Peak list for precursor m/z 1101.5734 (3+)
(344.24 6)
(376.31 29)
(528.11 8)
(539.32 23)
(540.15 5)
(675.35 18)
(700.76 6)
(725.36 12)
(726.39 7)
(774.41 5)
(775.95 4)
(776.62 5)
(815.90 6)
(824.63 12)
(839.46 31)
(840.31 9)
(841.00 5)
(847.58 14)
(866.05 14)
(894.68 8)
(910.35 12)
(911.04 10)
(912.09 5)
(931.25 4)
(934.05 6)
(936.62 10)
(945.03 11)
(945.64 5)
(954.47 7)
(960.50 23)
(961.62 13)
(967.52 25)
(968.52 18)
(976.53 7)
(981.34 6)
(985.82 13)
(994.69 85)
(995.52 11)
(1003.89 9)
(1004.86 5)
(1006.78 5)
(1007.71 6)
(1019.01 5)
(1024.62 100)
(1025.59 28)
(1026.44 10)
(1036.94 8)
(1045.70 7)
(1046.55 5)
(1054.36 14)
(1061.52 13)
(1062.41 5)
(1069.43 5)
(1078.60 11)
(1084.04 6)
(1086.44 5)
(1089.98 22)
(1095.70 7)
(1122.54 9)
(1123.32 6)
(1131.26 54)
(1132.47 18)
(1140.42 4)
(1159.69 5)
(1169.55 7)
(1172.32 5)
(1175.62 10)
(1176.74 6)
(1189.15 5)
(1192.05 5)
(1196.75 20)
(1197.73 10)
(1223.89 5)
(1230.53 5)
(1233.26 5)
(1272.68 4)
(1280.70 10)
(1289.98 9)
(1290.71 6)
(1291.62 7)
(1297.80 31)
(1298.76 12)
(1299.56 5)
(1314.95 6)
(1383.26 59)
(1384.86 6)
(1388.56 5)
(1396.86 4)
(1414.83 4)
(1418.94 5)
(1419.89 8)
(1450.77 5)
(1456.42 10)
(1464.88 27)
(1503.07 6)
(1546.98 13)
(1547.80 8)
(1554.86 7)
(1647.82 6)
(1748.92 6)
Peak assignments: [(376.31, "y1+"), (539.32, "y2+"), (725.36, "y3+"), (839.46, "y4+"), (910.35, "y5+"), (967.52, "y6+"), (1024.62, "y7+"), (1196.75, "y9+"), (1297.80, "y10+"), (1396.86, "y11+"), (1554.86, "y13+"), (1172.32, "y20++"), (1314.95, "y23++"), (344.24, "b1+"), (675.35, "b4+"), (776.62, "b5+"), (847.58, "b6+"), (960.50, "b7+"), (1061.52, "b8+"), (1175.62, "b9+"), (1290.71, "b10+"), (1418.94, "b11+"), (1546.98, "b12+"), (1647.82, "b13+"), (824.63, "b13++"), (1748.92, "b14+"), (1003.89, "b17++"), (1054.36, "b18++"), (1289.98, "b24++"), (1078.60, "y8-NH3+"), (1272.68, "b10-H2O+"), (866.05, "b14-H2O++"), (945.03, "b16-H2O++"), (994.69, "b17-H2O++"), (1131.26, "b20-H2O++"), (1280.70, "y10-NH3+ or b24-H2O++"), (540.15, "y2+ 13C"), (726.39, "y3+ 13C"), (840.31, "y4+ 13C"), (961.62, "b7+ 13C"), (968.52, "y6+ 13C"), (1025.59, "y7+ 13C"), (1062.41, "b8+ 13C"), (1176.74, "b9+ 13C"), (1197.73, "y9+ 13C"), (1298.76, "y10+ 13C"), (1547.80, "b12+ 13C")]
Putative peptide: [TMT6plex]-NLAFTALTNDQQTTGTVTTAGGANWYK[TMT6plex]
Reliability: very high
Modifications: a TMT 6/10/11-plex tag on the N-terminus and a TMT 6/10/11-plex tag on K27; Elemental formula: C140[13C]8H230N36[15N]2O47; Calculated mass: 3301.6985 Da; Intensity explained: 64%; Bonds covered: 22 of 26; Taxon: Paratrimastix pyriformis; Precursor neutral mass: 3301.698 Da; Order not fixed by the main ion series: L2-F4, G15-T16, T19-A20

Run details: The sample is from Paratrimastix pyriformis. The sample: material: cells; tmt channels: differential centrifugation subcellular fractions (LOPIT). The enzyme used for digestion was trypsin. Note that the data were acquired on Orbitrap Fusion with CID fragmentation. MS2 resolution: low (0.5 m/z tolerance).